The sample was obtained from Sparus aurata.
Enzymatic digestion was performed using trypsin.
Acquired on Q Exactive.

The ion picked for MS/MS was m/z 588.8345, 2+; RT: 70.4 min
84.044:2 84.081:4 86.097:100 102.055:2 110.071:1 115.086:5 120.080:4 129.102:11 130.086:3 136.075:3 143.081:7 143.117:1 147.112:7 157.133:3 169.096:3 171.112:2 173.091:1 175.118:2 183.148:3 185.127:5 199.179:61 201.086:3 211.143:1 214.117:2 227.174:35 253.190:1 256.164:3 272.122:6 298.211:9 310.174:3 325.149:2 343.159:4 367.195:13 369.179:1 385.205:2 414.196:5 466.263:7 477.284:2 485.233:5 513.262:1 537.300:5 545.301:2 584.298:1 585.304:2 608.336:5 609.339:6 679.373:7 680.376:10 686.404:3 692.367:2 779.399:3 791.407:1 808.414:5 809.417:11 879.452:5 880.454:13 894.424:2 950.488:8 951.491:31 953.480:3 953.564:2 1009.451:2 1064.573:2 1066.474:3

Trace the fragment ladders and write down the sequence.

The neutral mass of the precursor (m/z 588.8345, 2+) is 1175.654 Da.

y ladder, read from the C-terminal end, beginning with water plus a proton (19.018):
y1 147.112: +128.094 = K
y2 310.174: +163.062 = Y
y3 367.195: +57.021 = G
y4 466.263: +99.068 = V
y5 537.300: +71.037 = A
y6 608.336: +71.036 = A
y7 679.373: +71.037 = A
y8 808.414: +129.041 = E
y9 879.452: +71.038 = A
y10 950.488: +71.036 = A
Step from the last y ion to MH+: 226.17 = perhaps L/I + L/I

b fragments, read from the N-terminus, starting with one proton (1.007):
b2 227.174: +226.167 = perhaps L/I + L/I
b3 298.211: +71.037 = A

So far the sequence reads [226.167]AAEAAAVGYK, with masses in place of the unread parts.

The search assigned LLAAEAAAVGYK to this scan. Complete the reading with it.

226.167: LL, 226.168 by calculation
Its calculated mass is 1175.655 Da, and the precursor gives 1175.654.

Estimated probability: 0.99
Labelled peaks:
84.044 imm E-H2O
84.081 imm K-NH3
86.097 imm L/I
102.055 imm E
115.086 internal AA-CO
129.102 y(1)-H2O+
130.086 y(1)-NH3+
136.075 imm Y
143.081 internal AA
143.117 internal AV-CO
147.112 y(1)+
157.133 internal LA-CO
171.112 internal AV
173.091 internal AE-CO
185.127 internal LA
199.179 a(2)+
201.086 internal AE
214.117 internal AAA
227.174 b(2)+
256.164 internal LAA
272.122 internal AAE
298.211 b(3)+
310.174 y(2)+
343.159 internal AAEA
367.195 y(3)+
385.205 internal LAAE
466.263 y(4)+
537.300 y(5)+
608.336 y(6)+
679.373 y(7)+
808.414 y(8)+
879.452 y(9)+
950.488 y(10)+